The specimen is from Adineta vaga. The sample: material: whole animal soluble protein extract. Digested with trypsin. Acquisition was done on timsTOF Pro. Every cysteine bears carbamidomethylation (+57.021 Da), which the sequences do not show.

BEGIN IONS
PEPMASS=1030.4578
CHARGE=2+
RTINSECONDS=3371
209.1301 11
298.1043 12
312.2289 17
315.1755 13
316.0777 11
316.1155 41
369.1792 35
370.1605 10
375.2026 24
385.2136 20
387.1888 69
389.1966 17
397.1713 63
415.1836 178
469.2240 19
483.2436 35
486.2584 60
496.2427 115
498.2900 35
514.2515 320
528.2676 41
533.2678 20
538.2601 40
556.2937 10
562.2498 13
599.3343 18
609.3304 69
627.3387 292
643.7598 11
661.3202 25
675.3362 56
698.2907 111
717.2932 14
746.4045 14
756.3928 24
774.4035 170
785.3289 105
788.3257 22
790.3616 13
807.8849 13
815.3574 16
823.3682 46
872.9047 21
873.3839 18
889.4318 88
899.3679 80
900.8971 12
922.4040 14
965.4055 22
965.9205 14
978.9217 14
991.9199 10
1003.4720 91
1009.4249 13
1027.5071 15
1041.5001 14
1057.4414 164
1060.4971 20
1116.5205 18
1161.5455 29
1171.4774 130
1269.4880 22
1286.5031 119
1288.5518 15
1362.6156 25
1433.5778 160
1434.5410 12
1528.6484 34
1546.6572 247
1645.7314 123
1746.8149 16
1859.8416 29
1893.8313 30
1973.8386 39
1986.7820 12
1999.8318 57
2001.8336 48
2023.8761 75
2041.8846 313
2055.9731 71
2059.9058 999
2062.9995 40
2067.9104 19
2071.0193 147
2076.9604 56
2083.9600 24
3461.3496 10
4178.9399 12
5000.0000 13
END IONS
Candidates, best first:
* EADVVLFDNGTNSCYEAR (prob. 0.99)
Modified residues: only the fixed ones; Chemical formula: C86H130N24O33S; Precursor error: +2.8 ppm; Explained intensity: 72%; Bond coverage: 15 of 17; Neutral mass: 2058.901 Da; Order taken from the database: E16-R18
Annotation: b3-H2O 298.1043 | int. VVL 312.2289 | b3 316.1155 | y3 375.2026 | a4 387.1888 | b4-H2O 397.1713 | b4 415.1836 | a5 486.2584 | b5-H2O 496.2427 | b5 514.2515 | y4 538.2601 | b6-H2O 609.3304 | b6 627.3387 | y11++ 643.7598 | y5 698.2907 | y12++ 717.2932 | a7 746.4045 | b7-H2O 756.3928 | b7 774.4035 | y6 785.3289 | y14++ 823.3682 | y15++ 872.9047 | b8 889.4318 | y7 899.3679 | y17++ 965.9205 | b9 1003.4720 | y9 1057.4414 | b10 1060.4971 | b11 1161.5455 | y10 1171.4774 | y11-NH3 1269.4880 | y11 1286.5031 | b13 1362.6156 | y12 1433.5778 | y13-H2O 1528.6484 | y13 1546.6572 | y14 1645.7314 | y16 1859.8416 | precursor 2059.9058